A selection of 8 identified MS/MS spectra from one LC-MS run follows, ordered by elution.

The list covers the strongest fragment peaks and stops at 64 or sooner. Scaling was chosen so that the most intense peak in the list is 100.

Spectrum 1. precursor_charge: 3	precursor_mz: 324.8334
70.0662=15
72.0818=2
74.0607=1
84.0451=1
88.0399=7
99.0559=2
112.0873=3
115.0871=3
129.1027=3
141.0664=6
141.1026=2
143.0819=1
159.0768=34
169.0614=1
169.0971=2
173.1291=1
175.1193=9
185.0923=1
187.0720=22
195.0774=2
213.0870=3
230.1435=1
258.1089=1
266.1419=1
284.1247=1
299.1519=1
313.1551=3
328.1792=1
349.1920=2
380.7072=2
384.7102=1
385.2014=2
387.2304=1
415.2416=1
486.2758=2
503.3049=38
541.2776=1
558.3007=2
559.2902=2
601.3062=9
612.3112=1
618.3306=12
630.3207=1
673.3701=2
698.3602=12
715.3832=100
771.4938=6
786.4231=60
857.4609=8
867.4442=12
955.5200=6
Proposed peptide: DAAPDATRR, 99%
Formula: C38H65N15O15
Theoretical neutral mass: 971.4785 Da
Mass error: -0.1 ppm
Matched peaks: [(715.3832, "y(6)"), (786.4231, "y(7)"), (503.3049, "y(4)"), (159.0768, "a(2)"), (187.0720, "b(2)"), (70.0662, "immonium P"), (698.3602, "y(6)-NH3"), (618.3306, "y(5)"), (175.1193, "y(1)"), (601.3062, "y(5)-NH3"), (857.4609, "y(8)"), (88.0399, "a(1)"), (213.0870, "internal PD"), (112.0873, "immonium R-NH3"), (115.0871, "internal AA-CO"), (141.1026, "internal AP-CO"), (486.2758, "y(4)-NH3"), (385.2014, "y(7)-NH3^2+"), (169.0971, "internal AP"), (349.1920, "y(6)-H2O^2+"), (185.0923, "internal PD-CO"), (169.0614, "b(2)-H2O"), (541.2776, "internal PDATR"), (143.0819, "internal AA"), (384.7102, "y(7)-H2O^2+"), (258.1089, "b(3)"), (284.1247, "internal APD"), (415.2416, "y(3)-NH3"), (74.0607, "immonium T")]

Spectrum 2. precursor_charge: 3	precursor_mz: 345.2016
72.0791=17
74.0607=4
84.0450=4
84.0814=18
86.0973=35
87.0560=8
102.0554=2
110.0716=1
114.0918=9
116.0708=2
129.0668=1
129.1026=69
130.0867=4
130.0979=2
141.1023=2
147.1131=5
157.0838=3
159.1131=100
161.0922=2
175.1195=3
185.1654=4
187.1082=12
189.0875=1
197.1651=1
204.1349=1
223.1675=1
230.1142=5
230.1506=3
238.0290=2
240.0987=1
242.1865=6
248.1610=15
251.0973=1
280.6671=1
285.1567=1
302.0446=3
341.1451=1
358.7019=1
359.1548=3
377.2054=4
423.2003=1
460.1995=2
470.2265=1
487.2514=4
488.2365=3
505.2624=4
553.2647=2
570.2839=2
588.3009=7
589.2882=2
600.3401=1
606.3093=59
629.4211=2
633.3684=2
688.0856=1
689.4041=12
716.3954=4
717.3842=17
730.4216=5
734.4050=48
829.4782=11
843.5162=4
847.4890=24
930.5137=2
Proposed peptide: SVIKTQETK, 99%
Formula: C44H80N12O16
Theoretical neutral mass: 1032.5815 Da
Mass error: +1.4 ppm
Matched peaks: [(159.1131, "a(2)"), (129.1026, "y(1)-H2O"), (606.3093, "y(5)"), (734.4050, "y(6)"), (86.0973, "immonium L/I"), (847.4890, "y(7)"), (84.0814, "immonium K-NH3"), (72.0791, "immonium V"), (717.3842, "y(6)-NH3"), (248.1610, "y(2)"), (187.1082, "b(2)"), (829.4782, "y(7)-H2O"), (588.3009, "y(5)-H2O"), (242.1865, "internal IK"), (147.1131, "y(1)"), (230.1142, "internal TQ"), (377.2054, "y(3)"), (84.0450, "immonium E-H2O"), (716.3954, "y(6)-H2O"), (74.0607, "y(1)^2+"), (130.0867, "y(1)-NH3"), (505.2624, "y(4)"), (487.2514, "y(4)-H2O"), (488.2365, "y(4)-NH3"), (359.1548, "internal TQE"), (230.1506, "y(2)-H2O"), (116.0708, "y(2)-NH3^2+"), (589.2882, "y(5)-NH3"), (102.0554, "immonium E"), (358.7019, "y(6)-H2O^2+"), (341.1451, "internal TQE-H2O")]

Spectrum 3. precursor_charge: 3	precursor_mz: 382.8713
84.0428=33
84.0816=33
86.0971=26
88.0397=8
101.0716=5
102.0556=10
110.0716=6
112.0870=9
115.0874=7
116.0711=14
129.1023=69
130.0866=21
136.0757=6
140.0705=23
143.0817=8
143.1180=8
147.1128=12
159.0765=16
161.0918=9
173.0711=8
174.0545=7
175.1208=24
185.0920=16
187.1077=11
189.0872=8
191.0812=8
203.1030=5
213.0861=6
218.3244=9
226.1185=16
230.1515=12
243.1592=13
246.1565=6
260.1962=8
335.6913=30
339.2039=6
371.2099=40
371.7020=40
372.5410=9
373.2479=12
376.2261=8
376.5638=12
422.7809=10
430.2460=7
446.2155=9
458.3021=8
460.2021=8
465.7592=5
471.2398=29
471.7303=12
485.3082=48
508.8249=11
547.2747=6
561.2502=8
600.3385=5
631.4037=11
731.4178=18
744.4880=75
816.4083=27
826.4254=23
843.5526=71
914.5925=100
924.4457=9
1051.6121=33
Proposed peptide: TTKTDDPQLK, 99%
Formula: C48H83N13O19
Theoretical neutral mass: 1145.5928 Da
Mass error: -0.7 ppm
Matched peaks: [(129.1023, "y(1)-H2O"), (485.3082, "y(4)"), (84.0816, "immonium K-NH3"), (816.4083, "y(7)"), (86.0971, "immonium L/I"), (130.0866, "y(1)-NH3"), (185.0920, "b(2)-H2O"), (243.1592, "y(4)^2+"), (147.1128, "y(1)"), (260.1962, "y(2)"), (88.0397, "immonium D"), (547.2747, "b(5)"), (101.0716, "immonium Q"), (203.1030, "b(2)"), (600.3385, "y(5)")]

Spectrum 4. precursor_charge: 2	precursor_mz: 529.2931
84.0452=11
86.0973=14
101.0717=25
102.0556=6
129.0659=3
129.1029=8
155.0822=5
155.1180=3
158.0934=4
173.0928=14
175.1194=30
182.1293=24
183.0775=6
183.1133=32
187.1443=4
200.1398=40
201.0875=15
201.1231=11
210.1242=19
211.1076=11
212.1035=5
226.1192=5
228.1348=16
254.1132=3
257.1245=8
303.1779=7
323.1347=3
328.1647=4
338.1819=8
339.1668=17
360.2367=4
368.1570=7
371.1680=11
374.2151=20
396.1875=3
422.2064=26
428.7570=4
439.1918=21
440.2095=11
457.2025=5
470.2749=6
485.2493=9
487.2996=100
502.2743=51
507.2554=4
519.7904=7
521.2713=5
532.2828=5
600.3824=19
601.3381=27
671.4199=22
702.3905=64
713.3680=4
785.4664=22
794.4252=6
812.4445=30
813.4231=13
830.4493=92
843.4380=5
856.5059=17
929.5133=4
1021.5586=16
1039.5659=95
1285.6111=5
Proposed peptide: QVQTVQAQR, 99%
Formula: C43H76N16O15
Theoretical neutral mass: 1056.5676 Da
Mass error: +3.8 ppm
Matched peaks: [(830.4493, "y(7)"), (702.3905, "y(6)"), (502.2743, "y(4)"), (200.1398, "a(2)"), (183.1133, "internal TV-H2O"), (812.4445, "y(7)-H2O"), (175.1194, "y(1)"), (601.3381, "y(5)"), (101.0717, "a(1)"), (374.2151, "y(3)"), (210.1242, "b(2)-H2O"), (339.1668, "b(3)-NH3"), (228.1348, "b(2)"), (813.4231, "y(7)-NH3"), (201.1231, "internal TV"), (84.0452, "immonium Q-NH3"), (211.1076, "b(2)-NH3"), (485.2493, "y(4)-NH3"), (338.1819, "b(3)-H2O"), (303.1779, "y(2)"), (158.0934, "y(1)-NH3"), (929.5133, "y(8)"), (328.1647, "internal QAQ")]

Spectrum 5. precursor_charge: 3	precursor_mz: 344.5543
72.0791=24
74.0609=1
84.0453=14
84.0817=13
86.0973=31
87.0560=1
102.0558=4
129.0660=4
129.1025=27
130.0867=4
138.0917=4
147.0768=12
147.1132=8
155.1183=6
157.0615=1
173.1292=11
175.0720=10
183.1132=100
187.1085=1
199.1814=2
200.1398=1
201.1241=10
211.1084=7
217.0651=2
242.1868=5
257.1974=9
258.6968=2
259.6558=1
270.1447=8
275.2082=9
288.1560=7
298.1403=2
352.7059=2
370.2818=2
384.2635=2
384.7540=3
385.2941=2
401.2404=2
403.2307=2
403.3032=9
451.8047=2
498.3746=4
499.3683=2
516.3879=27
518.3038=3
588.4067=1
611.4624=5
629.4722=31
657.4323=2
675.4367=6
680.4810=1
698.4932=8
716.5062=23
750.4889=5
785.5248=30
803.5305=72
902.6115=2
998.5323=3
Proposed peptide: EVSSIIKKK, 99%
Formula: C46H86N12O14
Theoretical neutral mass: 1030.6386 Da
Mass error: +2.3 ppm
Matched peaks: [(803.5305, "y(7)"), (86.0973, "immonium L/I"), (629.4722, "y(5)"), (785.5248, "y(7)-H2O"), (516.3879, "y(4)"), (129.1025, "y(1)-H2O"), (72.0791, "immonium V"), (716.5062, "y(6)"), (84.0453, "immonium E-H2O"), (84.0817, "immonium K-NH3"), (147.0768, "internal SS-CO"), (201.1241, "a(2)"), (175.0720, "internal SS"), (257.1974, "y(2)-H2O"), (275.2082, "y(2)"), (403.3032, "y(3)"), (698.4932, "y(6)-H2O"), (147.1132, "y(1)"), (288.1560, "a(3)"), (211.1084, "b(2)-H2O"), (242.1868, "internal IK"), (102.0558, "a(1)"), (130.0867, "y(1)-NH3"), (498.3746, "y(4)-H2O"), (370.2818, "internal IKK"), (298.1403, "b(3)-H2O"), (385.2941, "y(3)-H2O"), (258.6968, "y(4)^2+"), (401.2404, "internal SSII"), (499.3683, "y(4)-NH3"), (902.6115, "y(8)"), (451.8047, "y(8)^2+"), (187.1085, "internal VS"), (74.0609, "y(1)^2+"), (157.0615, "internal SS-H2O")]

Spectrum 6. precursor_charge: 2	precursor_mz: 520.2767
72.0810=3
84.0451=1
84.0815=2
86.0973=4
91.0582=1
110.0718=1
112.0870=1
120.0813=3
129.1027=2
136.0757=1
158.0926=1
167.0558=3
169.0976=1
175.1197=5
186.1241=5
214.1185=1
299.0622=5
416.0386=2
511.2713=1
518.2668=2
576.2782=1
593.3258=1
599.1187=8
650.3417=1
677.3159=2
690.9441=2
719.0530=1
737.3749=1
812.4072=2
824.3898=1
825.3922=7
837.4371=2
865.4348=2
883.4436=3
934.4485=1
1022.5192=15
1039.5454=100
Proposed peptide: RAFFAGSQR, 90%
Formula: C46H70N16O12
Theoretical neutral mass: 1038.5359 Da
Mass error: +2.8 ppm
Matched peaks: [(1039.5454, "parent"), (175.1197, "y(1)"), (883.4436, "y(8)"), (120.0813, "immonium F"), (812.4072, "y(7)"), (865.4348, "b(8)"), (518.2668, "y(5)"), (837.4371, "a(8)"), (737.3749, "b(7)"), (650.3417, "b(6)"), (158.0926, "y(1)-NH3"), (511.2713, "parent-H2O^2+"), (593.3258, "b(5)"), (112.0870, "immonium R-NH3"), (84.0451, "immonium Q-NH3")]

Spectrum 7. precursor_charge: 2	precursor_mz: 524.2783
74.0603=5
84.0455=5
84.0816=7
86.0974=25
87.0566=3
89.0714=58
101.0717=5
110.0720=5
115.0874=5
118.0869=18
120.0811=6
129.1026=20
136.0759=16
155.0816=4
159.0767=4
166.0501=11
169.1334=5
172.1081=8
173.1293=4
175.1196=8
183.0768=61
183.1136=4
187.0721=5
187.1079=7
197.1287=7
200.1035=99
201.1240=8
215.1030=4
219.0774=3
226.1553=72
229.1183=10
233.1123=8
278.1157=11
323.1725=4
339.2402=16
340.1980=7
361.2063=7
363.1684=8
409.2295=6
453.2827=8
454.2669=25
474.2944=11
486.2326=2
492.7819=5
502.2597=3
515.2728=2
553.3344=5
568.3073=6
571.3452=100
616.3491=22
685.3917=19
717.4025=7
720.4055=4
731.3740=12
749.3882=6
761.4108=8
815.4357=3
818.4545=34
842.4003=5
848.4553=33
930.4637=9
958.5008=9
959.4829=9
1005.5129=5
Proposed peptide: AQYNPKLDV, 99%
Formula: C47H74N12O15
Theoretical neutral mass: 1046.5397 Da
Mass error: +2.3 ppm
Matched peaks: [(571.3452, "y(5)"), (200.1035, "b(2)"), (226.1553, "internal PK"), (183.0768, "b(2)-NH3"), (848.4553, "y(7)"), (454.2669, "internal PKLD"), (86.0974, "immonium L/I"), (685.3917, "y(6)"), (118.0869, "y(1)"), (136.0759, "immonium Y"), (339.2402, "internal PKL"), (474.2944, "y(4)"), (278.1157, "internal YN"), (229.1183, "internal LD"), (959.4829, "y(8)-NH3"), (958.5008, "y(8)-H2O"), (930.4637, "b(8)"), (201.1240, "internal LD-CO"), (233.1123, "y(2)"), (453.2827, "internal NPKL"), (363.1684, "b(3)"), (172.1081, "a(2)"), (84.0816, "immonium K-NH3"), (340.1980, "internal NPK"), (101.0717, "immonium Q"), (84.0455, "immonium Q-NH3"), (553.3344, "y(5)-H2O"), (215.1030, "y(2)-H2O"), (87.0566, "immonium N"), (815.4357, "b(7)"), (515.2728, "parent-H2O^2+")]

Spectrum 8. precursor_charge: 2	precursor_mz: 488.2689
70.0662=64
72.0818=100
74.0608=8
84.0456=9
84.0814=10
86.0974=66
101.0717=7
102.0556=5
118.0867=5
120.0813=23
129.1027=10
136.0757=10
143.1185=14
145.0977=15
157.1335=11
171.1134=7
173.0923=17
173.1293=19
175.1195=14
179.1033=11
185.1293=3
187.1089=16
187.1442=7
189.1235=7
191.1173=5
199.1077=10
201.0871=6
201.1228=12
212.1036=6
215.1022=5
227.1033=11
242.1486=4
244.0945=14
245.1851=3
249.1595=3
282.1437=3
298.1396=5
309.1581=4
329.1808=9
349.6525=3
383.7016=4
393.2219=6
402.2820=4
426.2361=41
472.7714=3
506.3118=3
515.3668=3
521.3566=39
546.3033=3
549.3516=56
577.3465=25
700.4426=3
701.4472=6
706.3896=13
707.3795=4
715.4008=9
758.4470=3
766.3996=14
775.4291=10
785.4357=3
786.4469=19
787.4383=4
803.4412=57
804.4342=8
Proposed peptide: TAPEAIAFR, 98%
Formula: C44H70N12O13
Theoretical neutral mass: 974.5185 Da
Mass error: +4.8 ppm
Matched peaks: [(86.0974, "immonium L/I"), (70.0662, "immonium P"), (803.4412, "y(7)"), (577.3465, "y(5)"), (120.0813, "immonium F"), (173.0923, "b(2)"), (145.0977, "a(2)"), (175.1195, "y(1)"), (706.3896, "y(6)"), (84.0456, "immonium E-H2O"), (74.0608, "a(1)"), (393.2219, "y(3)"), (102.0556, "immonium E"), (298.1396, "internal APE"), (242.1486, "a(3)"), (506.3118, "y(4)"), (785.4357, "y(7)-H2O")]

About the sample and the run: Organism of origin: Homo sapiens. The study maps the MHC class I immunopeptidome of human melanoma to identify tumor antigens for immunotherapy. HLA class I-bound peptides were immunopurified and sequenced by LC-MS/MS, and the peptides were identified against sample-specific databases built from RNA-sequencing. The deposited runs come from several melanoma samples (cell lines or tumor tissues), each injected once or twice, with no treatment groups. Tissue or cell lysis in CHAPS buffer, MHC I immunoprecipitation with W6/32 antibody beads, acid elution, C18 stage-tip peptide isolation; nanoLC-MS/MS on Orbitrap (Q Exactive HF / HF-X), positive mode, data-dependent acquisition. Prep note: protease digestion skipped.